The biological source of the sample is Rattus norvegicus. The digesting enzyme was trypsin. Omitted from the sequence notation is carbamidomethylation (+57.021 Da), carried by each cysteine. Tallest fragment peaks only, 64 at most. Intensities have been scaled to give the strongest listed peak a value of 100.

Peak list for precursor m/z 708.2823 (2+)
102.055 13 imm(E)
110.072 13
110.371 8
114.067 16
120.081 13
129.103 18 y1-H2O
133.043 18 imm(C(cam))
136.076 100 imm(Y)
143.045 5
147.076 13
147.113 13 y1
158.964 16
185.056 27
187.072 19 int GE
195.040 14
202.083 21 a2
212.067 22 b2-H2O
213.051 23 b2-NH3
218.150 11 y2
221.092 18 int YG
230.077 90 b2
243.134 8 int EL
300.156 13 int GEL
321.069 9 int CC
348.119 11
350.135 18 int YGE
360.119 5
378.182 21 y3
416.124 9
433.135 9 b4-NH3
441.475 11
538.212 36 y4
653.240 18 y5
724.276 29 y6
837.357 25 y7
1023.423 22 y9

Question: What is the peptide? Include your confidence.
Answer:
1. DNYGELADCCAK, probability 99%

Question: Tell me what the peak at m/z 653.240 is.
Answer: At m/z 653.240 the ion is y5, which denotes the last 5 residues (DCCAK), charge 1+.

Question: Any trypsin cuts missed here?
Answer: Zero missed sites.

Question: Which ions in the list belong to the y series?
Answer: y1, y2, y3, y4, y5, y6, y7 and y9.